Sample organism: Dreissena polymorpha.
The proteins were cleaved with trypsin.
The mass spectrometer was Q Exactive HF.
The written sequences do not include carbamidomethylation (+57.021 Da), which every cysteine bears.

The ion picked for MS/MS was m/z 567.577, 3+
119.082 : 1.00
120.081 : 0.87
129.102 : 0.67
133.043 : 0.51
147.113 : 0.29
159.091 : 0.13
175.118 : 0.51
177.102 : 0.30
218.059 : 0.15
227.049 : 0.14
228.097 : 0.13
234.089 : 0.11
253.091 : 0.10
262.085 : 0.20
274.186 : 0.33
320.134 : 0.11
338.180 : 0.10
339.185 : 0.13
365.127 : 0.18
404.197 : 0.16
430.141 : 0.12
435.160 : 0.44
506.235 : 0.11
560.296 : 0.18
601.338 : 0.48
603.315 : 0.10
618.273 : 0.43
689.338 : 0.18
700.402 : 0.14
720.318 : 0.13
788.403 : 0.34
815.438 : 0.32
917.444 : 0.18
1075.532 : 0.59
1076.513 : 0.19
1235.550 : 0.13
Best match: TCGFCGTEVERPCK
ID confidence: 99%
Next best: -
Molecular formula: C68H109N21O24S3 | Calculated monoisotopic mass: 1699.7116 Da | Explained intensity: 50% | Bonds covered: 9 of 13 | Source protein: Uncharacterized protein (DPMN_103552, A0A9D4HEH7) | Taxon: Dreissena polymorpha
Peaks accounted for: 120.08 imm(F), 129.10 y1-H2O, 133.04 imm(C(cam)), 147.11 y1, 234.09 a2, 262.09 b2, 365.13 int(CGF), 404.20 y3, 560.30 y4, 618.27 y10²⁺, 689.34 y5, 720.32 y12²⁺, 788.40 y6, 917.44 y7, 1075.53 y9, 1235.55 y10